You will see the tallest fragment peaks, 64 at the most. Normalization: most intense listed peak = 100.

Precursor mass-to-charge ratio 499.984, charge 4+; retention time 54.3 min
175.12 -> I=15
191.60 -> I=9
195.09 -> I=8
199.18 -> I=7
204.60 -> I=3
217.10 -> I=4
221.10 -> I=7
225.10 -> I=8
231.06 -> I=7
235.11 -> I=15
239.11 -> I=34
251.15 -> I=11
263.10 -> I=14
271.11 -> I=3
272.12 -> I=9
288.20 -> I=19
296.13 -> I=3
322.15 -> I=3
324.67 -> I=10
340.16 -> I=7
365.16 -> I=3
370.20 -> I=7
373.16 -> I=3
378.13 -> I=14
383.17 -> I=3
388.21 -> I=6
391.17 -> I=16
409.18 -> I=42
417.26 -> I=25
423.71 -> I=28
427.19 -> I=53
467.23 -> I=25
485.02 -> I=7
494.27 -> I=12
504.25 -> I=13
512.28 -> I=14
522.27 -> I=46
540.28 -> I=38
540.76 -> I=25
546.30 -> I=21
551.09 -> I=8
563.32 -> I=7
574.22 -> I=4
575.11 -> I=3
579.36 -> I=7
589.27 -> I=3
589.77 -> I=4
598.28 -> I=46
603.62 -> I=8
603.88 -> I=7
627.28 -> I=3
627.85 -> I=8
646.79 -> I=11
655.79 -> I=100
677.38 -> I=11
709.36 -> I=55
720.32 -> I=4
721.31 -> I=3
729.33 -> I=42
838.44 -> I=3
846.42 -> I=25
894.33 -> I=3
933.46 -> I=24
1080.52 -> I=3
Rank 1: HTTSIFDDFSHYEK[+114.0429]R
Estimated confidence: 99%
Other contenders: nothing close
Theoretical neutral mass: 1995.9075 Da; Cleavages seen: 13 of 14; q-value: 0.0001; Neutral mass: 1995.907 Da
Fragment matches: y9++ = 655.79; y4 = 709.36; b4 = 427.19; b5-H2O = 522.27; y8++ = 598.28; y10++ = 729.33; b4-H2O = 409.18; b5 = 540.28; b2 = 239.11; y5++ = 423.71; y6++ = 467.23; y7++ = 540.76; y2 = 417.26; y5 = 846.42; y6 = 933.46; y3 = 546.30; y1 = 175.12; int FS = 235.11; int FD = 263.10; int FDD = 378.13; a5 = 512.28; y9-H2O++ = 646.79; int SH = 225.10; b2-H2O = 221.10; b3 = 340.16; int DD = 231.06; int FS-H2O = 217.10; y10-H2O++ = 720.32; y8-NH3++ = 589.77; y7 = 1080.52; b3-H2O = 322.15; y8-H2O++ = 589.27

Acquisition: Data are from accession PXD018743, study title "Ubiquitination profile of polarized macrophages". Species of origin: Mus musculus. Sample conditions: material: macrophages; treatment: vehicle (PBS); extract: K-ε-GG ubiquitin remnant peptide enrichment. Protein cleavage by trypsin. How were the spectra acquired? On Q Exactive, using HCD.